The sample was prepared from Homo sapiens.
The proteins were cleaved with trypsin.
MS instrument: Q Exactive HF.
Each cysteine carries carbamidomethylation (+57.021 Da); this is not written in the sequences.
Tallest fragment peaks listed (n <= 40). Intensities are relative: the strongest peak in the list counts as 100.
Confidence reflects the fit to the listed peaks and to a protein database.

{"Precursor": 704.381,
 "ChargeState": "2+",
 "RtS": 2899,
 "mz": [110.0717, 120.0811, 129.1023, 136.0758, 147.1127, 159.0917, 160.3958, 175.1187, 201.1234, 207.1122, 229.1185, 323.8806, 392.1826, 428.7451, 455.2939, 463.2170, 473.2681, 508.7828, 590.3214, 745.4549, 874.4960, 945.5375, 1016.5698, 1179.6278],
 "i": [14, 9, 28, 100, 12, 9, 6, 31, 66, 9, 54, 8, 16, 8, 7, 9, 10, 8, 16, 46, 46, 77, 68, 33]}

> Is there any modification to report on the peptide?
No modification to report.

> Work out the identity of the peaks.
136.0758 = imm Y | 175.1187 = y1 | 201.1234 = a2 | 229.1185 = b2 | 392.1826 = b3 | 428.7451 = y7-H2O²⁺ | 463.2170 = b4 | 473.2681 = y8²⁺ | 508.7828 = y9²⁺ | 590.3214 = y10²⁺ | 745.4549 = y6 | 874.4960 = y7 | 945.5375 = y8 | 1016.5698 = y9 | 1179.6278 = y10

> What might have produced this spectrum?
DLYAAESIIKER
Assignment confidence: 0.99
Competing matches: none

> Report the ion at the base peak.
m/z 136.0758 is assigned as imm Y, that is, the immonium ion of tyrosine.

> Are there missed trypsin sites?
Missed cleavages: 1; C-terminal to K10.

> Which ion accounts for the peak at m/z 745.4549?
m/z: 745.4549 | Ion: y6 | Description: the last 6 residues (SIIKER), charge 1+